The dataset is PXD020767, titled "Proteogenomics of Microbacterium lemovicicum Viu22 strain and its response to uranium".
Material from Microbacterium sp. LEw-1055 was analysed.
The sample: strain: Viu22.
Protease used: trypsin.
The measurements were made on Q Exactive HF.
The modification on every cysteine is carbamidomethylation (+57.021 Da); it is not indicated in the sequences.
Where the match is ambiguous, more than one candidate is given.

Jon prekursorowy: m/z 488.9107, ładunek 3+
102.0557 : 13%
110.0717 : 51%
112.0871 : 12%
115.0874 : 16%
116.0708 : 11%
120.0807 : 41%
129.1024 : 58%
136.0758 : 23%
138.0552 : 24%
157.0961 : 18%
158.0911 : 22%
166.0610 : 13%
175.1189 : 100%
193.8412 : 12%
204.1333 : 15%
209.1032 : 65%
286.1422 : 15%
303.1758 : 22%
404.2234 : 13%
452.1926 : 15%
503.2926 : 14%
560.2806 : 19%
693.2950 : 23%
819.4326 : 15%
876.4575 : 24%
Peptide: DAHGAPSGVLQEGAR
Confidence: 90%
Close rivals: -
Chemical formula: C60H97N21O22; Calculated mass: 1463.7117 Da; Share of listed intensity explained: 42%; Bond coverage: 5 of 14; Observed mass: 1463.710 Da
Peak assignments:
ion	m/z
imm. E	102.06
imm. H	110.07
imm. R-NH3	112.09
y1-NH3	158.09
y1	175.12
y3	303.18
b5	452.19
y5	560.28
b8	693.30